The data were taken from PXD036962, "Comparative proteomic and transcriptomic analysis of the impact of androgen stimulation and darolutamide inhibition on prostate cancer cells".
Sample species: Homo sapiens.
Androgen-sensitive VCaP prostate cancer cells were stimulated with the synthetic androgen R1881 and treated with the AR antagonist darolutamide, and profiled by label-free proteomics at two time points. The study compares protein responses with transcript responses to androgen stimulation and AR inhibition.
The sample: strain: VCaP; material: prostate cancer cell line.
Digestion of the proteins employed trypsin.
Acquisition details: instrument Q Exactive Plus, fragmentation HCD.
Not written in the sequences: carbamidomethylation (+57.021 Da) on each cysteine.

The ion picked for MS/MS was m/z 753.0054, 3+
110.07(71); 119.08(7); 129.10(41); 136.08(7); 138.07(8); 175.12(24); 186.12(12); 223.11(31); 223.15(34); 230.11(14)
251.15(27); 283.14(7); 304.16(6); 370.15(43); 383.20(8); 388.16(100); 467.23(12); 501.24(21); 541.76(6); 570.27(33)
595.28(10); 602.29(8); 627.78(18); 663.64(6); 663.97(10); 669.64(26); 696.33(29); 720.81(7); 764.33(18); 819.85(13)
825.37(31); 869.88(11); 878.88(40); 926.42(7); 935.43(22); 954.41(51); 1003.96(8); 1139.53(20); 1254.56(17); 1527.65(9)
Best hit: SYHITQSGEN[Deamidated]GKEETQYER
Reliability: 99%
Competing matches: n/a
Modifications: deamidation on N10 | Chemical formula: C94H141N27O38 | Explained intensity: 90% | Bond coverage: 16 of 18 | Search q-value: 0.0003 | Protein match: Membrane-bound glycerophospholipid O-acyltransferase 2 (MBOAT2, Q6ZWT7) | Taxon: Homo sapiens | Observed mass: 2255.994 Da | Residues the ladder does not order: S1-Y2, G8-E9
Annotation:
110.07(71) "Imm-H"; 119.08(7) "?"; 129.10(41) "?"; 136.08(7) "Imm-Y"; 138.07(8) "?"; 175.12(24) "y1"; 186.12(12) "int GK"; 223.11(31) "a2"; 223.15(34) "int HI-CO"; 230.11(14) "int TQ"
251.15(27) "int HI"; 283.14(7) "?"; 304.16(6) "y2"; 370.15(43) "b3-H2O"; 383.20(8) "?"; 388.16(100) "b3"; 467.23(12) "y3"; 501.24(21) "b4"; 541.76(6) "y8²⁺"; 570.27(33) "y9²⁺"
595.28(10) "y4"; 602.29(8) "b5"; 627.78(18) "y10²⁺"; 663.64(6) "?"; 663.97(10) "?"; 669.64(26) "y17³⁺"; 696.33(29) "y5"; 720.81(7) "y12²⁺"; 764.33(18) "y13²⁺"; 819.85(13) "y14-NH3²⁺"
825.37(31) "y6"; 869.88(11) "y15-H2O²⁺"; 878.88(40) "y15²⁺"; 926.42(7) "y16-H2O²⁺"; 935.43(22) "y16²⁺"; 954.41(51) "y7"; 1003.96(8) "y17²⁺"; 1139.53(20) "y9"; 1254.56(17) "y10"; 1527.65(9) "y13"